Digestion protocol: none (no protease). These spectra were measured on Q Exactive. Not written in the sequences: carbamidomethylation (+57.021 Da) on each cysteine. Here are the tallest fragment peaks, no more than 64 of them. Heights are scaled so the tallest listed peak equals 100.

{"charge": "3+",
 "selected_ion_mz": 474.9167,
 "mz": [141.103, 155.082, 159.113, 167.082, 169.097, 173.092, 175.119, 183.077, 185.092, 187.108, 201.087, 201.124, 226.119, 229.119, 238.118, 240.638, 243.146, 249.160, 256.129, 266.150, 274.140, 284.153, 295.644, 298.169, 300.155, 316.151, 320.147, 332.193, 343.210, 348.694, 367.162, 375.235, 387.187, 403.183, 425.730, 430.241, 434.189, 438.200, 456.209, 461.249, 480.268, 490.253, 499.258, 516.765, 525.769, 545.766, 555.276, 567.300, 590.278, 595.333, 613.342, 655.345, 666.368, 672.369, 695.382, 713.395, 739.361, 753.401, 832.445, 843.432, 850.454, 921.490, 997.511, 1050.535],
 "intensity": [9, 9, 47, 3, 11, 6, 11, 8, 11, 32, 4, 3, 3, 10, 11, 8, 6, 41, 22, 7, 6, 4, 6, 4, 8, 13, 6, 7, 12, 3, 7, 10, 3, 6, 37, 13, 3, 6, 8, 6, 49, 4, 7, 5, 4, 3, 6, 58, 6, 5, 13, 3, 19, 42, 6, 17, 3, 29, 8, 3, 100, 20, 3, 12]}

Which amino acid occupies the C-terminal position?
H, that is, histidine.

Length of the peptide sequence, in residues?
Residues: 14.

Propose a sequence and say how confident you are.
- VSSVEAPSVSPARH	0.99

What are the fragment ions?
850.454 = y8+; 567.300 = y5+; 480.268 = y4+; 159.113 = a2+; 425.730 = y8++; 187.108 = b2+; 753.401 = y7+; 256.129 = b3-H2O+; 921.490 = y9+; 666.368 = y6+; 316.151 = internal SVE; 1050.535 = y10+; 185.092 = internal PS; 169.097 = b2-H2O+; 229.119 = internal VE; 832.445 = y8-H2O+; 183.077 = internal EA-H2O; 240.638 = y4++; 300.155 = internal VEA; 555.276 = b6-H2O+; 461.249 = y9++; 173.092 = internal EA-CO; 403.183 = internal SSVE; 274.140 = b3+; 516.765 = y10-H2O++; 525.769 = y10++; 201.087 = internal EA; 284.153 = y5++; 167.082 = internal PS-H2O; 739.361 = b8-H2O+; 201.124 = internal VE-CO; 387.187 = internal SVEA

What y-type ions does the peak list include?
y4, y5, y6, y7, y8, y9 and y10.